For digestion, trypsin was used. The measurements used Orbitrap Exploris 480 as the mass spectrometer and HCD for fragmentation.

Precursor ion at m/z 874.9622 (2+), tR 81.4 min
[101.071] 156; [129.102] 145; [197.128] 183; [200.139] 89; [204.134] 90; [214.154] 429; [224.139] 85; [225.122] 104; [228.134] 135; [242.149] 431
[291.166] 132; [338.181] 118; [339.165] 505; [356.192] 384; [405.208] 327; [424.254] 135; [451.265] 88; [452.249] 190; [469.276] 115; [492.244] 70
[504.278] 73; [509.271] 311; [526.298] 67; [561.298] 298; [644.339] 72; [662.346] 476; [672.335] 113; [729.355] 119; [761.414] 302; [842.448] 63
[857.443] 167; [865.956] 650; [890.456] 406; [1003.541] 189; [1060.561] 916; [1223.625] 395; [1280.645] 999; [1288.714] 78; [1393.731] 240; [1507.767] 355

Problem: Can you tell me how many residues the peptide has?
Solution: 17 residues in total.

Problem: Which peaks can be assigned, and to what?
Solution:
- y2 +GK, 204.134
- y3 +S, 291.166
- y4 +N, 405.208
- y5 +V, 504.278
- y6 +G, 561.298
- y7 +T, 662.346
- y8 +V, 761.414
- y9 +E, 890.456
- y10 +L, 1003.541
- y11 +G, 1060.561
- y12 +Y, 1223.625
- y13 +G, 1280.645
- y14 +L, 1393.731
- y15 +N, 1507.767
- b2 +QL, 242.149
- b3 +N, 356.192
- b4 +L, 469.276
- b5 +G, 526.298
- y1-H2O, 129.102
- y7-H2O, 644.339
- b2-H2O, 224.139
- b2-NH3, 225.122
- b3-H2O, 338.181
- b3-NH3, 339.165
- b4-H2O, 451.265
- b4-NH3, 452.249
- b5-NH3, 509.271
- b6-NH3, 672.335
- b7-NH3, 729.355
- a1, 101.071
- a2, 214.154
- precursor-H2O++, 865.956
- int. LN-CO, 200.139
- int. LN, 228.134

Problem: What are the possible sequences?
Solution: QLNLGYGLEVTGVNSGK
Posterior probability: 99%